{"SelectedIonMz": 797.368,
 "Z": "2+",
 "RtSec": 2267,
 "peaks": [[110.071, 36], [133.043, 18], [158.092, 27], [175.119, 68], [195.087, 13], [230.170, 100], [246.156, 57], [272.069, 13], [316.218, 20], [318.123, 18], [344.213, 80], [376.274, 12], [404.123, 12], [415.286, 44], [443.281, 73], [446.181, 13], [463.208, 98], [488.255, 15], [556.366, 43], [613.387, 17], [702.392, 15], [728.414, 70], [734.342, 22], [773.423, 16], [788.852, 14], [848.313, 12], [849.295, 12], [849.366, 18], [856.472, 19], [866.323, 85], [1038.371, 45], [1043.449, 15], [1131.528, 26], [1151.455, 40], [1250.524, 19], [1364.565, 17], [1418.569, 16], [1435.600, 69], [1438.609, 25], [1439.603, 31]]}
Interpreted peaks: 133.04 immonium C(cam), 158.09 y1-17, 175.12 y1, 230.17 intact tag, 316.22 a1, 318.12 y2-17, 344.21 b1, 404.12 internal DQC(+57.02), 415.29 a2, 443.28 b2, 446.18 y3-17, 463.21 y3, 556.37 b3, 613.39 b4, 728.41 b5, 788.85 parent-17(2+), 848.31 y6-18, 849.30 y6-17, 856.47 b6, 866.32 y6, 1038.37 y8, 1131.53 b8, 1151.46 y9, 1250.52 y10
Possible identities: {"(+229.16)-NVIGDQC(+57.02)DQC(+57.02)R": "confident, 99%"}
PTMs: a TMT 6/10/11-plex tag on the N-terminus, carbamidomethylation on C7 and carbamidomethylation on C10
Matched intensity: 71%
Protein: Terribly reduced optic lobes, isoform BD (trol, A0ACD4DAU3)
Precursor neutral mass: 1592.721 Da
Stretches of unproven order: C7-D8, Q9-C10

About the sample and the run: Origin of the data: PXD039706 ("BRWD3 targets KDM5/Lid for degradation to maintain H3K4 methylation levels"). Species sampled: Drosophila melanogaster. Experimental condition: material: embryos; time: 18-24 h after egg laying; extract: anti-HA immunoprecipitation; mixed conditions: BRWD3-HA IP and Oregon-R control IP, 3 replicates each. Protease: trypsin. Acquisition details: instrument Orbitrap Fusion, fragmentation HCD.